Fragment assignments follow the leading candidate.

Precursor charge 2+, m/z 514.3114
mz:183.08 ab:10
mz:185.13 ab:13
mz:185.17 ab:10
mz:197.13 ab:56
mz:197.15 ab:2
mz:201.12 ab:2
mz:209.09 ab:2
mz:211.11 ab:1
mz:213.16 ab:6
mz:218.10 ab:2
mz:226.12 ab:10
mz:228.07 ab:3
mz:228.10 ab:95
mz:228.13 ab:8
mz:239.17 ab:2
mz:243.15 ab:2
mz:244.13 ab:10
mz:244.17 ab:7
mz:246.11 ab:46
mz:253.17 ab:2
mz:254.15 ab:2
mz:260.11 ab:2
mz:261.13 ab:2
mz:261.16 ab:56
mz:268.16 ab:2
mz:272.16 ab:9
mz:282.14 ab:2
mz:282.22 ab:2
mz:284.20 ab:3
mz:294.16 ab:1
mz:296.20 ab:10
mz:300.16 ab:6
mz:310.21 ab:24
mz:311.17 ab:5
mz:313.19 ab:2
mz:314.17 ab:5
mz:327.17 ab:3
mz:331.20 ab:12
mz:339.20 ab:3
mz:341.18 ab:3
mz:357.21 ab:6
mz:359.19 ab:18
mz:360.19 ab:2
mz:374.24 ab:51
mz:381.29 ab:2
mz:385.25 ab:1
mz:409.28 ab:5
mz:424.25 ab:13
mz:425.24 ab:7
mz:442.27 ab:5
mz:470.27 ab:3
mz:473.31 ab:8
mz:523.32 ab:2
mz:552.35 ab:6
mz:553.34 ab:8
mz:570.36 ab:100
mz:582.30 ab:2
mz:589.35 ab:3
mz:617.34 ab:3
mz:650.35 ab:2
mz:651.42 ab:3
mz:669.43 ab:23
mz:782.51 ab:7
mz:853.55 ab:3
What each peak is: 185.13 (internal AL), 185.17 (internal LV-CO), 197.13 (internal VP), 213.16 (internal LV), 228.10 (b3-H2O), 228.13 (internal IN), 243.15 (y2-H2O), 244.13 (y2-NH3), 246.11 (b3), 254.15 (internal SAL-H2O), 261.16 (y2), 272.16 (internal SAL), 284.20 (internal ALV), 296.20 (internal VPV), 310.21 (internal LVP), 331.20 (a4), 341.18 (b4-H2O), 357.21 (y3-NH3), 359.19 (b4), 374.24 (y3), 409.28 (internal LVPV), 424.25 (internal PVIN), 473.31 (y4), 553.34 (y5-NH3), 570.36 (y5), 669.43 (y6), 782.51 (y7), 853.55 (y8)
Candidate sequences:
- SSALVPVINK - 0.99
PTMs: none
Calculated monoisotopic mass: 1026.6073 Da
Mass error: +0.9 ppm
Backbone bonds with an ion: 7 of 9
Source protein: Elongation of fatty acids protein (LMXM_14_0650, E9APR0)
Position in protein: 58-67
Protein's organism: Leishmania mexicana
Stretches of unproven order: N9-K10

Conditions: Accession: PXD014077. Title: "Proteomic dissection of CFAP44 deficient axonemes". The biological material was derived from Leishmania mexicana MHOM/GT/2001/U1103. Experimental condition: strain: MHOM/GT/2001/U1103 Cas9 T7; material: flagellar skeletons (axonemes) of promastigotes; genotype: parental (Cas9 T7); extract: detergent- and salt-insoluble flagellar skeleton fraction. The digesting enzyme was trypsin. Instrument: Q Exactive (fragmentation by HCD).